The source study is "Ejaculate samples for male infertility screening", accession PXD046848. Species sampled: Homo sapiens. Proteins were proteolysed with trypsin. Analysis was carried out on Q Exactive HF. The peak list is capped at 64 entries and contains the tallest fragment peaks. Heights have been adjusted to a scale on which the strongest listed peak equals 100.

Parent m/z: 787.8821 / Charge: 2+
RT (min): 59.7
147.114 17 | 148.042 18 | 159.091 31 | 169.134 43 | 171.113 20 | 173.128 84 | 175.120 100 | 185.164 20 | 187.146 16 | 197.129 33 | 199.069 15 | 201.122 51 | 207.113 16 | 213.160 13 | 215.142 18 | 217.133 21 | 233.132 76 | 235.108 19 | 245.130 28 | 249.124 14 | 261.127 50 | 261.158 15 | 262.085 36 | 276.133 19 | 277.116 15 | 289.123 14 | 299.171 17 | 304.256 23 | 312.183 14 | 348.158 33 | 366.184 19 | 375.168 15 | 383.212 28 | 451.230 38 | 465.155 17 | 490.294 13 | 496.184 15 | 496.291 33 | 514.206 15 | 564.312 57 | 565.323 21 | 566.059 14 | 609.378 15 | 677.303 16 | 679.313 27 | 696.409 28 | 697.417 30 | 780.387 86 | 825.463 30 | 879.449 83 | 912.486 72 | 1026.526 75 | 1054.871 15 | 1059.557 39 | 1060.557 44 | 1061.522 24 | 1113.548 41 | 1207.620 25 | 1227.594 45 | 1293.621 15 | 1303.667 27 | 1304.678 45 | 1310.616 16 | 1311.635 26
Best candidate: SIM(ox)NSFVTDIFER [99%]
Molecular formula: C69H107N17O23S | Error: +3.2 ppm | Matched intensity: 37% | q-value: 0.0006 | Organism: Homo sapiens | Observed mass: 1573.750 Da | Termini: one end was not made by the enzyme | Residues the ladder does not order: S1-I2, T8-D9, F11-E12
Peak assignments:
175.120	y1
451.230	y3
564.312	y4
780.387	y6
879.449	y7
1026.526	y8
1113.548	y9
1227.594	y10
201.122	b2
348.158	b3
679.313	y11-NH3++
173.128	a2
375.168	IM(ox)N internal
496.184	M(ox)NSF internal